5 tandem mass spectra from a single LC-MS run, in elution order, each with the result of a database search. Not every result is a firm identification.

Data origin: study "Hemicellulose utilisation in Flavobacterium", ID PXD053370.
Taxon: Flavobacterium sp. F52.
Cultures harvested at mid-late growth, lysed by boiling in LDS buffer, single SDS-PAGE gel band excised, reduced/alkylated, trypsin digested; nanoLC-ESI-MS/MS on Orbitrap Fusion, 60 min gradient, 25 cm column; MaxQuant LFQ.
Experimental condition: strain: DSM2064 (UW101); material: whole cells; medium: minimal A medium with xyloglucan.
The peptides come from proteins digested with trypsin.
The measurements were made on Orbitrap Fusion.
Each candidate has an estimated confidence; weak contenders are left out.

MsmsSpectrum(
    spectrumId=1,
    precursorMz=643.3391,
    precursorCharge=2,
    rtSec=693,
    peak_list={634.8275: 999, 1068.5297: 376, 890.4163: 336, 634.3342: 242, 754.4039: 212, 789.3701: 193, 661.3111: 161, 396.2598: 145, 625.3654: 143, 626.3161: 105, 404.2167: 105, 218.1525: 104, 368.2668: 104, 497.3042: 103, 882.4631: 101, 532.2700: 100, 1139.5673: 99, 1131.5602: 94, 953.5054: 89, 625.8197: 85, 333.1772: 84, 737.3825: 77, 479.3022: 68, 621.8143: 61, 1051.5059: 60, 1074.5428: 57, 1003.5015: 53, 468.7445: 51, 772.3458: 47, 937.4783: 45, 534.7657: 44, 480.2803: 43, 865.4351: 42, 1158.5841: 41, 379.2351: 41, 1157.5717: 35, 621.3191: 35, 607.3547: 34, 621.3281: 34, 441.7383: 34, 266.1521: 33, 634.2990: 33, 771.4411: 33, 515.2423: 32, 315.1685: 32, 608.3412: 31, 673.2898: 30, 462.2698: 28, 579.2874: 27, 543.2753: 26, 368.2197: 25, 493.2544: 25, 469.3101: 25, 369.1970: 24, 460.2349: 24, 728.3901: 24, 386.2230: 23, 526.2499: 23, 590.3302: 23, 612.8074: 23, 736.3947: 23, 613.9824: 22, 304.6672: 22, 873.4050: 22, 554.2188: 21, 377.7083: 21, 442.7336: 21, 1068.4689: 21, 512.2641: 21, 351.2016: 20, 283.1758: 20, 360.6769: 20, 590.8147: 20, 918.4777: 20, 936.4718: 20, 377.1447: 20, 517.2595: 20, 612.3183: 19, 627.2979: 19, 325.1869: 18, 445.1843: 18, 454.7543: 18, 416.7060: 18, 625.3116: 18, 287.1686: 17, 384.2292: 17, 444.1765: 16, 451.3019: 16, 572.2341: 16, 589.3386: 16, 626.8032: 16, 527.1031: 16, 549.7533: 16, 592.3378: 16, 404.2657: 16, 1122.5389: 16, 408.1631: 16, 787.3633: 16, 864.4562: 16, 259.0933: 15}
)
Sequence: [+26.0157]-KGALTQEQADAK 0.90
Modified residues: an acetaldehyde adduct on the N-terminus
Calculated monoisotopic mass: 1284.6674 Da
Measured neutral mass: 1284.664 Da
Residues the ladder does not order: none
Fragment assignments:
precursor-NH3++	634.8275
b10	1068.5297
y8	890.4163
precursor-H2O++	634.3342
b7	754.4039
y7	789.3701
y6	661.3111
b4	396.2598
b6	625.3654
y4	404.2167
y2	218.1525
a4	368.2668
b5	497.3042
b8	882.4631
y5	532.2700
b11	1139.5673
y11	1131.5602
b9	953.5054
y3	333.1772
b7-NH3	737.3825
b5-H2O	479.3022
b10-NH3	1051.5059
y10	1074.5428
y9	1003.5015
b9-NH3++	468.7445
y7-NH3	772.3458
b10++	534.7657
b5-NH3	480.2803
b8-NH3	865.4351
b4-NH3	379.2351
b6-H2O	607.3547
b8++	441.7383
b3-NH3	266.1521
y5-NH3	515.2423
y3-H2O	315.1685
b6-NH3	608.3412
y9-H2O++	493.2544
a5	469.3101
b7-NH3++	369.1970
b10-NH3++	526.2499
b7-H2O	736.3947
y8-NH3	873.4050
b7++	377.7083
b3	283.1758
b9-NH3	936.4718
b11-NH3	1122.5389
b8-H2O	864.4562

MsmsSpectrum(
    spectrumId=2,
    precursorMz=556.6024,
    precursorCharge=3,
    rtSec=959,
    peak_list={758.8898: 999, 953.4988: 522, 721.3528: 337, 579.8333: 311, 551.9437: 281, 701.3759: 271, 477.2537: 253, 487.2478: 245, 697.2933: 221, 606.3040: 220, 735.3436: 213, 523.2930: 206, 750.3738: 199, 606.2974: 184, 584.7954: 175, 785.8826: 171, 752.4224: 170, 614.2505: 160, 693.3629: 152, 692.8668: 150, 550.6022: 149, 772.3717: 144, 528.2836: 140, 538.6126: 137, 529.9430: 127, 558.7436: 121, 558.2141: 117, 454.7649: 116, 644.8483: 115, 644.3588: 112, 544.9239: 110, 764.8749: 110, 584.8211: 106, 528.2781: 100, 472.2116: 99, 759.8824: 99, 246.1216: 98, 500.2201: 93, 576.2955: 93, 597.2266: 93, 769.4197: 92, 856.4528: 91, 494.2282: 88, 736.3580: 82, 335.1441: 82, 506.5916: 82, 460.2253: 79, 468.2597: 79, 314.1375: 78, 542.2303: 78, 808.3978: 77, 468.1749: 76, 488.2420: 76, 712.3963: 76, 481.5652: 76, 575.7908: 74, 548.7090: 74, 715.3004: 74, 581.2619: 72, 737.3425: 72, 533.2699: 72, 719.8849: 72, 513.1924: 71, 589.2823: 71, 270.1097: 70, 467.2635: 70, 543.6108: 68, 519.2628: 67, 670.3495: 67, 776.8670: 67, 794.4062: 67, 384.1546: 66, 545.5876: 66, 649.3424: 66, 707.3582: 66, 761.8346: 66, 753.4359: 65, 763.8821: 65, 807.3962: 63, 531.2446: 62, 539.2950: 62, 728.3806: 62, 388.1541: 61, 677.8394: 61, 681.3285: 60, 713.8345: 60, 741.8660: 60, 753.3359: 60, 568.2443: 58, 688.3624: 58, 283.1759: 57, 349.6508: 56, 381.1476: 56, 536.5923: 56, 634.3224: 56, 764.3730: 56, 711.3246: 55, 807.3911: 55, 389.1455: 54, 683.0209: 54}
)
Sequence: PESWNTPSGPKPENK 0.99
Modified residues: none
Calculated monoisotopic mass: 1666.7951 Da
Measured neutral mass: 1666.785 Da
Residues the ladder does not order: P10-K11, P12-K15
Fragment assignments:
y9	953.4988
y13++	721.3528
y9++	477.2537
y4	487.2478
b6-H2O	697.2933
y11++	584.7954
y14++	785.8826
b5	614.2505
precursor-H2O+++	550.6022
b4	500.2201
y11-NH3++	576.2955
b5-NH3	597.2266
y7	769.4197
y8	856.4528
b3	314.1375
y6	712.3963
y11-H2O++	575.7908
b6	715.3004
y10-NH3++	519.2628
y14-H2O++	776.8670
y12++	677.8394
GPK internal	283.1759

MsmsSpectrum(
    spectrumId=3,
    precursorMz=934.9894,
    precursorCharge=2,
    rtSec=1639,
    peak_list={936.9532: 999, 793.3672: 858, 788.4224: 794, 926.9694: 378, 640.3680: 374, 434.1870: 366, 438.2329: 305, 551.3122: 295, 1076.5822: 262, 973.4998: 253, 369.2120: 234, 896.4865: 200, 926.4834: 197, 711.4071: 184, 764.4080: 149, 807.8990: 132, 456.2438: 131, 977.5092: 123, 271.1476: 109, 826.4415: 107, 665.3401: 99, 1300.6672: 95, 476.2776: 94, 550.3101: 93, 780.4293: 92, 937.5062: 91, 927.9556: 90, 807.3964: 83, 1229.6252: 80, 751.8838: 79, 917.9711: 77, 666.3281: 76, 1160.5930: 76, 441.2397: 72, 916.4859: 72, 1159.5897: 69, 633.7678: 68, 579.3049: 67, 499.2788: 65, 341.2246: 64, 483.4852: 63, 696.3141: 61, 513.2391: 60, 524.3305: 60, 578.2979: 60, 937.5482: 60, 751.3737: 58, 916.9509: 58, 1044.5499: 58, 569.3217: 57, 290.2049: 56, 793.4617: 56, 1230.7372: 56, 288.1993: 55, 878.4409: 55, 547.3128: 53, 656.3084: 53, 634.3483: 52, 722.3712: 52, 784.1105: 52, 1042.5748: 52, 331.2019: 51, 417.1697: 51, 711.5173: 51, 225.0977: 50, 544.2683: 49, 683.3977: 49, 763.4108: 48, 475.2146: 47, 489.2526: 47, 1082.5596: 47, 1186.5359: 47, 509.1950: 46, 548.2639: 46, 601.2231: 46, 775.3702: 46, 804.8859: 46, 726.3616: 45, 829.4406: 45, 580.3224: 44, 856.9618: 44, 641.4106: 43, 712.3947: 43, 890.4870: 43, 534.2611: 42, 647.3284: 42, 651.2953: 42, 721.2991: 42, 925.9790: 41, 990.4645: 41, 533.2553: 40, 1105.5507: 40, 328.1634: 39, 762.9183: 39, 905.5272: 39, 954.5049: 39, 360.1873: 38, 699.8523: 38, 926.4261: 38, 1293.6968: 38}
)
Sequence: [+26.0157]-VSGVSIAANAGQPGSASTIR 0.90
Modified residues: an acetaldehyde adduct on the N-terminus
Calculated monoisotopic mass: 1867.9752 Da
Measured neutral mass: 1867.964 Da
Residues the ladder does not order: V1-V4, P13-G14, S17-T18, I19-R20
Fragment assignments:
y8	788.4224
b7	640.3680
b5-H2O	438.2329
b6-H2O	551.3122
y10	973.4998
b4	369.2120
b10	896.4865
precursor-NH3++	926.4834
b8	711.4071
b5	456.2438
y14	1300.6672
y4	476.2776
y13	1229.6252
b13-H2O	1160.5930
y9	916.4859
y11	1044.5499
b6	569.3217
y2	288.1993
y5	547.3128
y6	634.3483
precursor-H2O++	925.9790
AANA internal	328.1634

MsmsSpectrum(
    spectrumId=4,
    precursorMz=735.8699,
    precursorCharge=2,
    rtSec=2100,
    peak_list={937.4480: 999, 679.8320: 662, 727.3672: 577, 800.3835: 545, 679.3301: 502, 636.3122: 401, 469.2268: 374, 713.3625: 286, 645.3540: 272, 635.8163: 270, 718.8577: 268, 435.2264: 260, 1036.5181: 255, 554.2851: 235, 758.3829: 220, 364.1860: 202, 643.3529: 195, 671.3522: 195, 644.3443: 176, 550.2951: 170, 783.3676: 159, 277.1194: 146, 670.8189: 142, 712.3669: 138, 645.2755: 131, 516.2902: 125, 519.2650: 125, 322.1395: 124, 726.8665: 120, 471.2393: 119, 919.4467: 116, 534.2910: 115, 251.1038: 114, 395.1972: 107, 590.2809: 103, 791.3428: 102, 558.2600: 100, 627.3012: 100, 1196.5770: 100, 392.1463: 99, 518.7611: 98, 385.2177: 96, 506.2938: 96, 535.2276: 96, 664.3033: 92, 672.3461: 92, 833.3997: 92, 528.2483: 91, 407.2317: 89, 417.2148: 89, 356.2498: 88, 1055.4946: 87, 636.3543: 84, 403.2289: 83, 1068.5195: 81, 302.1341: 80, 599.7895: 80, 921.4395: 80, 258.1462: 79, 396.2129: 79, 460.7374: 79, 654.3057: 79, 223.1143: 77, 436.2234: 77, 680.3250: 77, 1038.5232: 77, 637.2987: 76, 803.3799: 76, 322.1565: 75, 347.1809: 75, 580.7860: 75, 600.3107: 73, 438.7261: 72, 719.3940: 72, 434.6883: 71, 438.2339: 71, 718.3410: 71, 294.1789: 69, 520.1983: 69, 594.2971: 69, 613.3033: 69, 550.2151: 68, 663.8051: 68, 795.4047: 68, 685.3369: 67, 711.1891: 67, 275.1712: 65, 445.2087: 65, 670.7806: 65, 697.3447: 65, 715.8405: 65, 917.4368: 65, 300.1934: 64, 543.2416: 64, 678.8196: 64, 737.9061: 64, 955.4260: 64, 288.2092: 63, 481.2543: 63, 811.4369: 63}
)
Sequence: LSYAVHSYFQQK 0.99
Modified residues: none
Calculated monoisotopic mass: 1469.7303 Da
Measured neutral mass: 1469.725 Da
Peptide ends: one end was not made by the enzyme
Residues the ladder does not order: Q11-K12
Fragment assignments:
y7	937.4480
y11++ isotope	679.8320
precursor-NH3++	727.3672
y6	800.3835
y11++	679.3301
y10++ isotope	636.3122
y7++	469.2268
y5	713.3625
y10++	635.8163
b4	435.2264
y8	1036.5181
y9++	554.2851
b7	758.3829
b3	364.1860
a6	643.3529
b6	671.3522
y4	550.2951
y6-NH3	783.3676
y11-NH3++	670.8189
b5-H2O	516.2902
y8++ isotope	519.2650
SYA internal	322.1395
precursor-H2O++	726.8665
y7-H2O	919.4467
b5	534.2910
SY internal	251.1038
b10-NH3++	590.2809
y10-NH3++	627.3012
b10	1196.5770
y8++	518.7611
y3-H2O	385.2177
a5	506.2938
HSYF internal	535.2276
a4	407.2317
b4-H2O	417.2148
y3	403.2289
b9	1068.5195
b8	921.4395
y2-NH3	258.1462
b11-NH3++	654.3057
y2	275.1712

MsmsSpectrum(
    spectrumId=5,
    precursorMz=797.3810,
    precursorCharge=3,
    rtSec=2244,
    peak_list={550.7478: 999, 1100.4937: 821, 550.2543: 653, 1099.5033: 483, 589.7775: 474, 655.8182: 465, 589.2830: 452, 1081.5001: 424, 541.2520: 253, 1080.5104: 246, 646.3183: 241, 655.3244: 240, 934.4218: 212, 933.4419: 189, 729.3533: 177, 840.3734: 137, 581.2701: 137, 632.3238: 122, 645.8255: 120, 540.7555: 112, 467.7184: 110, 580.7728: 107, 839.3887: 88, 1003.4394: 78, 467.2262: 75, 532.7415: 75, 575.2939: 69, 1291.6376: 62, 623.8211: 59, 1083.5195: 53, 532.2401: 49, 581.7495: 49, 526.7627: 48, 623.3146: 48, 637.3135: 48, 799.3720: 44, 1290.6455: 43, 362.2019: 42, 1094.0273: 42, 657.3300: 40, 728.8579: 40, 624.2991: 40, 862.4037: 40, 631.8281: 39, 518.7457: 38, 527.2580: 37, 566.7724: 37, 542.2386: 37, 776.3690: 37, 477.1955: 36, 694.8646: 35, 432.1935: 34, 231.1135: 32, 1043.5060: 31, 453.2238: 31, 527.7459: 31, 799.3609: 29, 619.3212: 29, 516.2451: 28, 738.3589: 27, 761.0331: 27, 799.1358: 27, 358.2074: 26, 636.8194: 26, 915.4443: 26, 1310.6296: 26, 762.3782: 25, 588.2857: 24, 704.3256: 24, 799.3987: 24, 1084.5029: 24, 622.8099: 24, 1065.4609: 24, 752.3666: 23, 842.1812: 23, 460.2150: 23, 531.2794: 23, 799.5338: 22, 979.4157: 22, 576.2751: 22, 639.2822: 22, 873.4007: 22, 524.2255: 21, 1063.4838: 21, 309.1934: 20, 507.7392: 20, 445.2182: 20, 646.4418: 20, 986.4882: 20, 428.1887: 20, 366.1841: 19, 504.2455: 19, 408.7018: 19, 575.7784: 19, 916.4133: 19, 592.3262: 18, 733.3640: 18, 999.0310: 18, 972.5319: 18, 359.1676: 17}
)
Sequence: GFTANKNEAFPIPYSEFN[+0.9840]NTK 0.70
Measured neutral mass: 2389.121 Da
Fragment assignments:
y9++	550.7478
y9	1100.4937
y11++	655.8182
b11++	589.2830
b10	1080.5104
b9	933.4419
y12++	729.3533
y7	840.3734
b11-NH3++ isotope	581.2701
b12++	645.8255
b10++	540.7555
b11-NH3++	580.7728
y8	1003.4394
b9++	467.2262
b12 isotope	1291.6376
b10-NH3++	532.2401
b12-NH3++	637.3135
b12	1290.6455
y3	362.2019
y5	624.2991
b8	862.4037
y9-NH3++	542.2386
PYSE internal	477.1955
b6	619.3212
b12-H2O++	636.8194
b9-H2O	915.4443
y11	1310.6296
y19-H2O++	1084.5029
b10-NH3	1063.4838
b9-NH3	916.4133
b7	733.3640
b4-H2O	359.1676